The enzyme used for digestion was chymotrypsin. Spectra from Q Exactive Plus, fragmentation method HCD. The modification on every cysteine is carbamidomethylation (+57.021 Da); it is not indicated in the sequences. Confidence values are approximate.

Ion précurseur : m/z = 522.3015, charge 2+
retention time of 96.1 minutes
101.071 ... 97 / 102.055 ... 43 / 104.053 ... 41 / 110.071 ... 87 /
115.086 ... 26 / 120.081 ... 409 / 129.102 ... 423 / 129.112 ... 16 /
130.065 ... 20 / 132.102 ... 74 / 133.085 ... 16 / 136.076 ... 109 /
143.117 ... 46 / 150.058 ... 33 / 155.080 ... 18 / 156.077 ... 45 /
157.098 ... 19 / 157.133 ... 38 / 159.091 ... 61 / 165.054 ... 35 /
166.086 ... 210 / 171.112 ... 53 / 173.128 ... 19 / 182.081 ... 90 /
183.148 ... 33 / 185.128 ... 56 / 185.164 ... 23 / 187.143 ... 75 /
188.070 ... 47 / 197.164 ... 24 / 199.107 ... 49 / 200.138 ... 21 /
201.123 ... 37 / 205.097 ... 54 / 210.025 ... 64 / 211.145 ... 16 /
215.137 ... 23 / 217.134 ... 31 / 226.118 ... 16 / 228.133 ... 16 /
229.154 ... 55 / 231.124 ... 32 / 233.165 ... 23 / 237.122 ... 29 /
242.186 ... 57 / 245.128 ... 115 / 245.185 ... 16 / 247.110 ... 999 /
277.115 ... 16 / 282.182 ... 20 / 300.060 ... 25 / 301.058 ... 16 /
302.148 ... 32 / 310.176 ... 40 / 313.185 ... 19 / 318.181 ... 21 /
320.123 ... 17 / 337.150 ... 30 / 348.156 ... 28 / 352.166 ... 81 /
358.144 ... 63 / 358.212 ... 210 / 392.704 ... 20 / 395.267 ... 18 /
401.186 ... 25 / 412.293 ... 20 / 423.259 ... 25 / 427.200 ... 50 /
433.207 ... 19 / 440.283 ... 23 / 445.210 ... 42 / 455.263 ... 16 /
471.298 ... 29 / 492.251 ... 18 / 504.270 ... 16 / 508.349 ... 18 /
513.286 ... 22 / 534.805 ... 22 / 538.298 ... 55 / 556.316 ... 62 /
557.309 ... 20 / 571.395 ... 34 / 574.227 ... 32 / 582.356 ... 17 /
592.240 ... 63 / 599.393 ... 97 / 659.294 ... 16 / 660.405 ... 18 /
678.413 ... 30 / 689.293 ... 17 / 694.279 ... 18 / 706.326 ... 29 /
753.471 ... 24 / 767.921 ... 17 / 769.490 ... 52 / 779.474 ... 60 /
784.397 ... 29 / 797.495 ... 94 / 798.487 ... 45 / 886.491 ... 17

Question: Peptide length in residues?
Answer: The peptide has 9 residues.

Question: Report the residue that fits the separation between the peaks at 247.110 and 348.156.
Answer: Observed 101.046, residue mass 101.048, matched to threonine (T).

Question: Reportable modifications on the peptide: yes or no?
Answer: No, there is none to report.

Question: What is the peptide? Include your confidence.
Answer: KLPFLPTPM (prob. 99%)

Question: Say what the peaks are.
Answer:
- 104.053: imm M
- 120.081: imm F
- 150.058: y1
- 242.186: b2
- 247.110: y2
- 348.156: y3
- 358.212: int. LPF
- 427.200: y4-H2O
- 445.210: y4
- 455.263: int. PFLP
- 471.298: int. LPFL
- 556.316: int. PFLPT
- 571.395: a5
- 582.356: b5-NH3
- 599.393: b5
- 779.474: b7-H2O
- 784.397: y7-H2O
- 797.495: b7